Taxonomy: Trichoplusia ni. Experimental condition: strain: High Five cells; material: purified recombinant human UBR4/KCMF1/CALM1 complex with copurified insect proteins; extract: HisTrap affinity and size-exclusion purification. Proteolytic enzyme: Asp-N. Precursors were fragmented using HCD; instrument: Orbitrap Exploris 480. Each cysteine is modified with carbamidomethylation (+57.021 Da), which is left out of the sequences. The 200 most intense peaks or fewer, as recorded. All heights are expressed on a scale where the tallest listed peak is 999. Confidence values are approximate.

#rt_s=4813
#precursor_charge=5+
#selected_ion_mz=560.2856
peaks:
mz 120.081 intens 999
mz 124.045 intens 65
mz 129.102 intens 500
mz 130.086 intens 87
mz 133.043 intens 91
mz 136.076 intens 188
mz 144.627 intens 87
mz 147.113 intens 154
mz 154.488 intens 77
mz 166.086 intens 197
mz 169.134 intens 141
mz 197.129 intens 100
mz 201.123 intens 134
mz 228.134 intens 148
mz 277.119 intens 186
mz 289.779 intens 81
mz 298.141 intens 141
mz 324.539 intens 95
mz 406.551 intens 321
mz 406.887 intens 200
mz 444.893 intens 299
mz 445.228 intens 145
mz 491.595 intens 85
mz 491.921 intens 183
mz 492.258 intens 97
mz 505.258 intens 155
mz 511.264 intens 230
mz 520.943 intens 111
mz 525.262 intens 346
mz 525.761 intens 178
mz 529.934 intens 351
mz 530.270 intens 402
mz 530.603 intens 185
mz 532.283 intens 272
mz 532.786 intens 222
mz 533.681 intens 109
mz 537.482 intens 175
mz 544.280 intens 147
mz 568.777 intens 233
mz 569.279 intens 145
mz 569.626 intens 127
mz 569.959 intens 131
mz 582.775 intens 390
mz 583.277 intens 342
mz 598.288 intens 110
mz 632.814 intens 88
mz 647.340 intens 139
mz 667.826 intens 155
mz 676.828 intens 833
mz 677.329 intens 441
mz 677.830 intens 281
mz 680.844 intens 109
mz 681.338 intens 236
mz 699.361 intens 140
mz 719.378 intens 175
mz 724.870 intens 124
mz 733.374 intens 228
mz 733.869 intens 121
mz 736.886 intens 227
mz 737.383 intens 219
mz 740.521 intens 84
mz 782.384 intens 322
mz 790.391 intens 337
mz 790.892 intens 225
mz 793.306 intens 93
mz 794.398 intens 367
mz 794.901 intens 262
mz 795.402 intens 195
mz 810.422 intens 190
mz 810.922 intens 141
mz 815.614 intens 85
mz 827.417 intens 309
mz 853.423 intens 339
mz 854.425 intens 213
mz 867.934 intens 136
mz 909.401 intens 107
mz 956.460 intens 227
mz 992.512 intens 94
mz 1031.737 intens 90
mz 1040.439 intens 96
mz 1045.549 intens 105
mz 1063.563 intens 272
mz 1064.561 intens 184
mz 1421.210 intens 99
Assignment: DPQKRGSEEHPVINFPLATHFSYK [probable, 90%]
PTMs: none
Molecular formula: C127H189N35O37
Matched intensity: 43%
Cleavages seen: 11 of 23
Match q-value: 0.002
Taxon: Trichoplusia ni
Specificity: one end was not made by the enzyme
Residues whose order the peaks leave open: D1-Q3, K4-H10, P11-V12, P16-L17, F21-Y23
Peak labels: 120.08 F immonium, 129.10 y1-H2O, 130.09 y1-NH3, 136.08 Y immonium, 147.11 y1, 491.92 b13 3+, 492.26 y21 5+, 529.93 b14 3+, 530.27 b14 3+ isotope, 530.60 b14 3+ 2nd isotope, 532.28 y9 2+, 532.79 y9 2+ isotope, 544.28 y4, 582.78 b10 2+, 583.28 b10 2+ isotope, 680.84 b12 2+, 681.34 y5, 719.38 y12 2+, 782.38 y6, 794.40 b14 2+, 794.90 b14 2+ isotope, 795.40 b14 2+ 2nd isotope, 853.42 y7, 854.43 y7 isotope, 867.93 b15 2+, 1045.55 y9-H2O, 1063.56 y9, 1064.56 y9 isotope